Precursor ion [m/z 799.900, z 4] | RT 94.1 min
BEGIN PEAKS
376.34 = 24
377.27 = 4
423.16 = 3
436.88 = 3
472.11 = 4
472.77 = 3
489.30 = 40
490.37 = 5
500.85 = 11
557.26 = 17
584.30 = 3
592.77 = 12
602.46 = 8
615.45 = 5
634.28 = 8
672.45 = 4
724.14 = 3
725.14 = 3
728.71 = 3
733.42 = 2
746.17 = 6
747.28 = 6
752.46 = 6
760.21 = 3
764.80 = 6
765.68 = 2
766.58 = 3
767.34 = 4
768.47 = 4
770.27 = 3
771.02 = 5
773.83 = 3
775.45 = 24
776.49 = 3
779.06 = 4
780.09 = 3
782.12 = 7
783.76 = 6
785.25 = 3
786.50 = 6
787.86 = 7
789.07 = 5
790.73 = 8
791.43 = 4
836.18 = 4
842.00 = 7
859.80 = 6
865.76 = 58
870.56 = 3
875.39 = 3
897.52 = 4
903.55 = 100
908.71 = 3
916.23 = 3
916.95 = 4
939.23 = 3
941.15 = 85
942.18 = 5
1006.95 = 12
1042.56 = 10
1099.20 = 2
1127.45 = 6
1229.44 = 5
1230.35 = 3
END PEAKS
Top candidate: [TMT6plex]-AAAASAAEAGIAT[Phospho]PGTEGERDSDDALLK[TMT6plex]
Est. probability: 0.90
Modified residues: a TMT 6/10/11-plex tag on the N-terminus, phosphorylation on T13 and a TMT 6/10/11-plex tag on K28; Formula: C125[13C]8H221N34[15N]2O52P; Calculated mass: 3195.5702 Da; Explained intensity: 44%; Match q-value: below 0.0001; Order taken from the database: A1-A6, A7-G10, T13-S22, D23-A25
Ions assigned: 903.55 y6; 489.30 y2; 775.45 p-H3PO4(4+); 376.34 y1; 557.26 b11(2+); 592.77 b12(2+); 1006.95 y16(2+); 500.85 b10(2+); 1042.56 y17(2+); 602.46 y3; 490.37 y2 isotope; 672.45 b6; 377.27 y1 isotope

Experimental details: Source species: Mus musculus. The protease here was trypsin. For these spectra the fragmentation method was CID. Fragments were measured at unit resolution, so match them within 0.5 m/z.